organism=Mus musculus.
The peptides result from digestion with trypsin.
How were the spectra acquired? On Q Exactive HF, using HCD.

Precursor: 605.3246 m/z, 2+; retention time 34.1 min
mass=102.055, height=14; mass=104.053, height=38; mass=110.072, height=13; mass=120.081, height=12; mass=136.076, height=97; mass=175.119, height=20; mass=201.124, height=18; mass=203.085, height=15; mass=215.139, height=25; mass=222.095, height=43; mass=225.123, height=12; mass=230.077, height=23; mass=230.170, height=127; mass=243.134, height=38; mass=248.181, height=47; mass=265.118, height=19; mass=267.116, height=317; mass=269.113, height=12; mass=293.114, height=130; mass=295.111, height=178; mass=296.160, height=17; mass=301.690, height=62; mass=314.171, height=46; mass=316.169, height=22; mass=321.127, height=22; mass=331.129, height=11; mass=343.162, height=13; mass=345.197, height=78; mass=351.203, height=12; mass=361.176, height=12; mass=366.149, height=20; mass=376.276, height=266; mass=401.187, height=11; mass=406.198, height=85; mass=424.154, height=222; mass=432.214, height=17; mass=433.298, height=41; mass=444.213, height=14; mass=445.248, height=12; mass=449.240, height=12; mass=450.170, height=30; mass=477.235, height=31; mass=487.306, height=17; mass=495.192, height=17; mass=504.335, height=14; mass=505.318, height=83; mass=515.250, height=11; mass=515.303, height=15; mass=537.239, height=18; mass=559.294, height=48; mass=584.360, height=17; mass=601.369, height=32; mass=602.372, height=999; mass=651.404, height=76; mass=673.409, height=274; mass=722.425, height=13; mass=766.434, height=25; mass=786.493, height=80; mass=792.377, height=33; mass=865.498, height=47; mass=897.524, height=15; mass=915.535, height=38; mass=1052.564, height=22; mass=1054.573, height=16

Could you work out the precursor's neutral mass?
1208.635 Da, where the mass equals 2 times (m/z − 1.00728).

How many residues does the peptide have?
Number of residues: 8.

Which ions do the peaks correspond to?
102.055 -> imm(E); 104.053 -> imm(M); 136.076 -> imm(Y); 215.139 -> internal EL-CO; 225.123 -> internal EL-H2O; 230.170 -> intact tag; 243.134 -> internal EL; 265.118 -> internal YE-CO; 267.116 -> a2; 293.114 -> internal YE; 295.111 -> b2; 296.160 -> internal ELA-H2O; 314.171 -> internal ELA; 376.276 -> y1; 406.198 -> internal YEL; 424.154 -> b3; 477.235 -> internal YELA; 487.306 -> y2-H2O; 505.318 -> y2; 537.239 -> b4; 584.360 -> y3-H2O; 602.372 -> y3; 673.409 -> y4; 786.493 -> y5; 897.524 -> y6-H2O; 915.535 -> y6

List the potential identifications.
MYELAPEK(tmt)
Est. probability: 99%